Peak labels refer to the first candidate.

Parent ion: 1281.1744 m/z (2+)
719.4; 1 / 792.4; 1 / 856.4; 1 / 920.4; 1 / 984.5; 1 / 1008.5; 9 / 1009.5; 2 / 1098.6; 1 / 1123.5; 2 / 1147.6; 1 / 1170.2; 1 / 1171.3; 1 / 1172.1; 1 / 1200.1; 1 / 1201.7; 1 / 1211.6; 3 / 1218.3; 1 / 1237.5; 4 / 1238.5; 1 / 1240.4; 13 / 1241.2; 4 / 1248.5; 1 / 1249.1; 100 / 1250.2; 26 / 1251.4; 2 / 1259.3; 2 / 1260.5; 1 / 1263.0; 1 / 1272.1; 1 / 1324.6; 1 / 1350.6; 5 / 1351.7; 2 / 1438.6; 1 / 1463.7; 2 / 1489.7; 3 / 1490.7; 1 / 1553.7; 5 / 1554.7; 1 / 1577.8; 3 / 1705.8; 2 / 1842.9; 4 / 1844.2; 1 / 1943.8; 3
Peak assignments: y_6 at 1008.5 | y_6 M+1 at 1009.5 | y_7 at 1123.5 | b_9 at 1211.6 | y_8 at 1237.5 | y_8 M+1 at 1238.5 | y_9 at 1350.6 | y_9 M+1 at 1351.7 | b_12 at 1553.7 | b_12 M+1 at 1554.7 | y_11 at 1577.8 | y_13 at 1842.9 | y_14 at 1943.8
Proposed peptides:
- [+229.1629]-GAM[+15.9949]ITHQNIINDC[+125.0477]SGFIK[+229.1629] (confidence 99%)
Mods: a TMT 6/10/11-plex tag on the N-terminus, oxidation on M3, N-ethylmaleimide on C13 and a TMT 6/10/11-plex tag on K18
Chemical formula: C106[13C]8H183N27[15N]2O33S2
Theoretical neutral mass: 2560.3184 Da
Precursor mass error: +6.2 ppm
Bond coverage: 7 of 17
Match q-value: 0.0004
From protein: Long-chain-fatty-acid--CoA ligase 1 (Acsl1, P41216)
Precursor neutral mass: 2560.334 Da
Residues whose order the peaks leave open: G1-I4, H6-Q7, N8-I9, C13-K18

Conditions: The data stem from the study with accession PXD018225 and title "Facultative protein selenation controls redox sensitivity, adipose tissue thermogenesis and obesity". organism=Mus musculus. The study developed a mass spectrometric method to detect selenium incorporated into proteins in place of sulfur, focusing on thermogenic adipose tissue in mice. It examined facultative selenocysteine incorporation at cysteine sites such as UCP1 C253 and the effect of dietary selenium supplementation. Proteins were cut into peptides with trypsin. The measurements used LTQ Orbitrap Velos as the mass spectrometer and CID for fragmentation. Fragment m/z values are accurate only to about 0.5.